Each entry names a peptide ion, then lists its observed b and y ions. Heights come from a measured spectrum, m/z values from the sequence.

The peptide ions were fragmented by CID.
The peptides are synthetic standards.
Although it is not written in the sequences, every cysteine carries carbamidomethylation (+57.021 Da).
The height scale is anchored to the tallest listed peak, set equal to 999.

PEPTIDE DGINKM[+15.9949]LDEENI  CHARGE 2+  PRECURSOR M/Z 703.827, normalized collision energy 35
246.145 50 y2
286.140 27 b3
338.160 3 b6 2+
375.187 40 y3
400.183 22 b4
452.216 10 b8 2+
504.230 41 y4
504.239 41 y8 2+
516.737 29 b9 2+
528.278 25 b5
561.261 15 y9 2+
581.258 75 b10 2+
617.803 31 y10 2+
619.257 71 y5
638.280 999 b11 2+
646.314 60 y11 2+
675.313 58 b6
732.341 30 y6
788.397 220 b7
879.376 37 y7
903.424 189 b8
1007.471 38 y8
1032.467 189 b9
1121.514 76 y9
1161.509 220 b10
1234.598 1 y10
1275.552 15 b11

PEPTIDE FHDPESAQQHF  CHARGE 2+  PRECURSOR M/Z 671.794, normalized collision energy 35
285.135 655 b2
303.145 56 y2
357.148 1 b6 2+
359.169 1 y6 2+
400.162 585 b3
431.204 17 y3
472.217 33 y8 2+
497.214 6 b4
520.725 9 b9 2+
529.731 15 y9 2+
559.262 26 y4
589.255 206 b10 2+
598.260 290 y10 2+
626.257 68 b5
630.299 45 y5
713.289 18 b6
717.331 101 y6
784.326 48 b7
846.374 26 y7
912.385 50 b8
943.427 999 y8
1040.443 120 b9
1058.454 631 y9
1177.502 2 b10
1195.513 2 y10

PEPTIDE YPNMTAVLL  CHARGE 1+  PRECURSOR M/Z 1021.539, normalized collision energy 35
344.254 5 y3
375.166 32 b3
415.292 7 y4
506.207 88 b4
516.339 15 y5
607.254 77 b5
647.380 10 y6
678.292 317 b6
761.423 33 y7
777.360 965 b7
858.475 23 y8
890.444 999 b8

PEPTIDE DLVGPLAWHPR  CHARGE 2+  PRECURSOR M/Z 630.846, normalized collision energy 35
229.118 169 b2
272.172 370 y2
328.187 69 b3
333.677 9 y5 2+
385.208 64 b4
390.219 8 y6 2+
409.231 332 y3
438.746 386 y7 2+
467.256 999 y8 2+
482.261 9 b5
495.264 10 b9 2+
516.791 882 y9 2+
573.333 350 y10 2+
595.310 442 y4
595.345 442 b6
666.347 382 y5
666.382 382 b7
779.431 41 y6
852.461 150 b8
876.484 479 y7
933.505 697 y8
989.520 426 b9
1032.574 91 y9
1086.573 12 b10

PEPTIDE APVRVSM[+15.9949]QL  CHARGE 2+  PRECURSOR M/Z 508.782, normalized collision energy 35
169.097 38 b2
260.160 104 y2
262.171 2 b5 2+
268.166 36 b3
379.205 82 b7 2+
407.196 141 y3
424.267 194 b4
443.234 999 b8 2+
473.263 210 y8 2+
494.228 95 y4
523.335 211 b5
593.296 80 y5
610.367 169 b6
749.397 112 y6
757.403 426 b7
848.466 74 y7
885.461 123 b8
945.519 8 y8

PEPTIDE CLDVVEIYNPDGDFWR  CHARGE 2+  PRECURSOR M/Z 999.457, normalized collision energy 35
389.149 125 b3
488.217 159 b4
508.267 159 y3
585.254 7 y9 2+
587.286 145 b5
623.294 39 y4
641.796 19 y10 2+
680.315 175 y5
706.318 49 y11 2+
716.328 240 b6
795.342 176 y6
829.412 553 b7
892.395 999 y7
919.441 48 y15 2+
1006.438 420 y8
1106.519 347 b9
1169.501 647 y9
1203.571 30 b10
1282.585 321 y10
1318.598 28 b11
1375.620 6 b12
1411.628 271 y11
1490.647 43 b13
1510.696 130 y12
1724.792 20 y14

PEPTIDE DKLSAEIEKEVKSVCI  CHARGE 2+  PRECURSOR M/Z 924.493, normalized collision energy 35
292.133 148 y2
357.213 71 b3
391.201 40 y3
444.245 47 b4
478.233 48 y4
515.282 63 b5
546.292 3 y9 2+
572.298 15 b10 2+
602.834 8 y10 2+
606.328 359 y5
621.832 42 b11 2+
644.325 147 b6
667.355 8 y11 2+
685.880 132 b12 2+
702.874 21 y12 2+
705.396 213 y6
729.396 152 b13 2+
746.390 135 y13 2+
757.409 289 b7
778.930 999 b14 2+
802.932 247 y14 2+
834.439 218 y7
858.945 876 b15 2+
866.979 714 y15 2+
886.452 318 b8
962.534 321 y8
1014.547 223 b9
1091.577 367 y9
1143.589 209 b10
1204.661 262 y10
1242.658 727 b11
1333.703 166 y11
1370.753 414 b12
1404.740 118 y12
1457.785 67 b13
1491.772 165 y13
1556.853 288 b14
1604.856 24 y14
1716.884 1 b15
1732.951 1 y15

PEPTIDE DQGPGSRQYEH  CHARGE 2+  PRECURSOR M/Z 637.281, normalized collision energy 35
244.093 15 b2
285.119 27 y2
301.114 24 b3
398.167 3 b4
410.191 11 y6 2+
413.694 7 b8 2+
438.702 11 y7 2+
448.183 29 y3
455.188 10 b5
487.228 182 y8 2+
495.225 7 b9 2+
515.739 550 y9 2+
542.221 20 b6
559.747 68 b10 2+
576.241 23 y4
579.768 999 y10 2+
698.322 30 b7
732.342 26 y5
819.374 44 y6
826.380 47 b8
876.396 47 y7
973.449 88 y8
989.444 104 b9
1030.470 86 y9
1118.486 566 b10